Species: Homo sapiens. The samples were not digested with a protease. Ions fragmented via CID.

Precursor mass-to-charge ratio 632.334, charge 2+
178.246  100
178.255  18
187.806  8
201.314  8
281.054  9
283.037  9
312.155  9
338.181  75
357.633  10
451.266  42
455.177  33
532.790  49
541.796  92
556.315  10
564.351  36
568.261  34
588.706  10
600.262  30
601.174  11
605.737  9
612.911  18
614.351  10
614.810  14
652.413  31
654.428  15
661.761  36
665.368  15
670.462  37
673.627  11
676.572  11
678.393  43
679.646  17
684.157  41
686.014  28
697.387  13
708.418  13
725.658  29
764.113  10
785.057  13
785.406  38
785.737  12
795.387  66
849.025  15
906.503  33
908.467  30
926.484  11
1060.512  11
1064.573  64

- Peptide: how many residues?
  10 residues in total.

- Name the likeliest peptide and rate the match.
  EEVDLNLLRY
Assignment confidence: 99%

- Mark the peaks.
  y2 338.18 | y3 451.27 | b4-H2O 455.18 | b9-H2O^2 532.79 | b9^2 541.80 | y4 564.35 | b5-H2O 568.26 | y5 678.39 | b7-H2O 795.39 | y7 906.50 | b8-H2O 908.47 | b8 926.48 | b9-H2O 1064.57